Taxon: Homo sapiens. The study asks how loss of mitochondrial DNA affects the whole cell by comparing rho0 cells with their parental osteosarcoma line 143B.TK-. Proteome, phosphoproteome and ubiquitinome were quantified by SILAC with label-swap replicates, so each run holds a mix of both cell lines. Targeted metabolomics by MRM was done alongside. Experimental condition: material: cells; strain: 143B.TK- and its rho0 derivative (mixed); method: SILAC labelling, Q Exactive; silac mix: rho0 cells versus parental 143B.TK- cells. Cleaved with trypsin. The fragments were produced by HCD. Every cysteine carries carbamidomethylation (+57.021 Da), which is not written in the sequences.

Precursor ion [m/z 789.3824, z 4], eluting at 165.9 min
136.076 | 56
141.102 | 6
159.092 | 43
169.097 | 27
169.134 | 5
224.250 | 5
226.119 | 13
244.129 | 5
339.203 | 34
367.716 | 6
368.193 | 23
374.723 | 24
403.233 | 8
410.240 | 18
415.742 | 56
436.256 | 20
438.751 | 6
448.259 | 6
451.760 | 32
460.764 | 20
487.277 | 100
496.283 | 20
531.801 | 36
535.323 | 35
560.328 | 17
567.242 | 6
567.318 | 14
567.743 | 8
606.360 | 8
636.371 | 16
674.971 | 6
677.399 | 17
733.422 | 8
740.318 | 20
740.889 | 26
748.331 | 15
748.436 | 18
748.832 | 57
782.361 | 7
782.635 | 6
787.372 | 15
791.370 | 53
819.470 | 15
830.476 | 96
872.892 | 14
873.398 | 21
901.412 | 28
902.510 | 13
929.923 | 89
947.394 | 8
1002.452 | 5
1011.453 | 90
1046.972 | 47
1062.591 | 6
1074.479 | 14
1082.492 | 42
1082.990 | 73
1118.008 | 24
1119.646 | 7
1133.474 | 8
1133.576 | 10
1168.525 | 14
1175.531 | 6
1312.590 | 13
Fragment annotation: 787.372 (y6), 1074.479 (y9 +ATD), 1175.531 (y10 +T), 1312.590 (y11 +H), 791.370 (y14²⁺ +PTA), 872.892 (y15²⁺ +Y), 901.412 (y16²⁺ +G), 929.923 (y17²⁺ +G), 1011.453 (y18²⁺ +Y), 1046.972 (y19²⁺ +A), 1082.492 (y20²⁺ +A), 1118.008 (y21²⁺ +A), 1168.525 (y22²⁺ +T), 169.097 (b2 +PA), 436.256 (b5 +PVA), 535.323 (b6 +V), 606.360 (b7 +A), 677.399 (b8 +A), 748.436 (b9 +A), 819.470 (b10 +A), 1062.591 (b13 +TAA), 782.361 (y14-H2O²⁺), 1002.452 (y18-H2O²⁺), 902.510 (b11-H2O), 141.102 (a2), 226.119 (internal AAT-H2O), 244.129 (internal AAT), 339.203 (internal APVA), 136.076 (immonium Y), 873.398 (y15²⁺+i), 1082.990 (y20²⁺+i)
Assignment: PAPVAVAAAATAAAYGGYPTAHTATDYGYTQR, probability 90%
Modified residues: none
Elemental formula: C141H208N38O45
Mass error: -4.8 ppm
Share of listed intensity explained: 53%
Bonds covered: 19 of 31
Species: Homo sapiens